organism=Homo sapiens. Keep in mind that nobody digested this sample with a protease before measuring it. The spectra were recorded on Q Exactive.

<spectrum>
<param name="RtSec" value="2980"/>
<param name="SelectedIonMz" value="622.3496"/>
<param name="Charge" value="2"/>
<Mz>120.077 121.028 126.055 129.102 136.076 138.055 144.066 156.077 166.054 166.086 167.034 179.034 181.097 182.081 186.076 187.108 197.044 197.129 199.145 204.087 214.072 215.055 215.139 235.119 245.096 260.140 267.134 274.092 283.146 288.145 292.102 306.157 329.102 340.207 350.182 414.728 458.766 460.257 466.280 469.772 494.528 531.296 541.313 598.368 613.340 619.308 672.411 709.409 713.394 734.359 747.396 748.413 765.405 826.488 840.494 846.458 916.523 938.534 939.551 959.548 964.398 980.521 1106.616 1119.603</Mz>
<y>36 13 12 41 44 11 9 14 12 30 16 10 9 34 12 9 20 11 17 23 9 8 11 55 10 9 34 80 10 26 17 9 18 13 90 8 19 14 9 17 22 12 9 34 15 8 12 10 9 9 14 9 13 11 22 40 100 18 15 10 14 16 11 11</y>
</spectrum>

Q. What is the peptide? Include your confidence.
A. HPAPFSKVITF (secure)

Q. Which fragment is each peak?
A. y1 +F (166.086), y2 +T (267.134), y8 (938.534), y8++ (469.772), y10 +PA (1106.616), b2 +HP (235.119), b3 +A (306.157), b7 (765.405), b3-H2O (288.145), b7-H2O (747.396), b8-H2O (846.458), b9-H2O (959.548), b10-NH3++ (531.296), p-H2O++ (613.340), int. PFSK (460.257), int. PFSKVI (672.411)

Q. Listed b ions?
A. b2, b3 and b7.